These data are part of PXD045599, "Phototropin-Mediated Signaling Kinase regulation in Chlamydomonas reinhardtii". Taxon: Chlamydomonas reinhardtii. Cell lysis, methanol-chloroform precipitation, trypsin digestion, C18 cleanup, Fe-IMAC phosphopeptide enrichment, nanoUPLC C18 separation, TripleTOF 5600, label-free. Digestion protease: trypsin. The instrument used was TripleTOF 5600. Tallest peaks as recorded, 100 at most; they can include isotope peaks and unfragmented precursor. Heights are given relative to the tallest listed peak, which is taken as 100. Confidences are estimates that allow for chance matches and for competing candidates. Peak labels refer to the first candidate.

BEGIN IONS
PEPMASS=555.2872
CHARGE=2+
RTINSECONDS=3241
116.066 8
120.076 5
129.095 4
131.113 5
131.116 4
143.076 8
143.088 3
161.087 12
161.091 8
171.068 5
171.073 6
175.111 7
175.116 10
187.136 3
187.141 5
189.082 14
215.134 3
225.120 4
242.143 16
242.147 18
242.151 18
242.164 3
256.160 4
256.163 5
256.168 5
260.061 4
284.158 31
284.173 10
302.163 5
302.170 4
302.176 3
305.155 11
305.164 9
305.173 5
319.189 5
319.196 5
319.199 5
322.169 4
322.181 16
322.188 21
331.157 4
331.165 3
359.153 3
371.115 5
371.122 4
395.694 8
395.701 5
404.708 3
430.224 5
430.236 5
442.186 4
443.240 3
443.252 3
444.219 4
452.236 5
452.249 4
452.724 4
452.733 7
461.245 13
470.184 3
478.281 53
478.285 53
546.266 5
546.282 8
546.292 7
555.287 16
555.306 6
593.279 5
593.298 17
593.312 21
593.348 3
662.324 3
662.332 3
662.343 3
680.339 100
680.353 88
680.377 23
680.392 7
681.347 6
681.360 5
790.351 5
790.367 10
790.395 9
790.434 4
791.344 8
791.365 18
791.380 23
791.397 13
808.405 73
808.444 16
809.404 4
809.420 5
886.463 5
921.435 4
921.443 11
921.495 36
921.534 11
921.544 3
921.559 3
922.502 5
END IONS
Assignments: y1 (175.116), y2 (322.188), y4 (478.281), y5 (593.298), y6 (680.339), y7 (808.405), y7^2 (404.708), y8 (921.495), y8^2 (461.245), b3 (302.170), b4 (430.236), y2-NH3 (305.164), y6-H2O (662.324), y7-H2O (790.395), y7-NH3 (791.365), y7-H2O^2 (395.694), y8-H2O^2 (452.236), y8-NH3^2 (452.733), b2-H2O (171.073), b3-H2O (284.158), a2 (161.091), prec-H2O^2 (546.282), prec^2 (555.287), int(LQ) (242.151), y7 13C (809.404)
Candidate: STLQSDGVFR
Certainty: 0.99
Error: +7.7 ppm
Matched intensity: 44%
Backbone bonds with an ion: 7 of 9
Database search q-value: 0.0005
Protein: Photosystem II CP47 reaction center protein (psbB, P37255)
Position in protein: 435-444
Species: Chlamydomonas reinhardtii
Observed mass: 1108.560 Da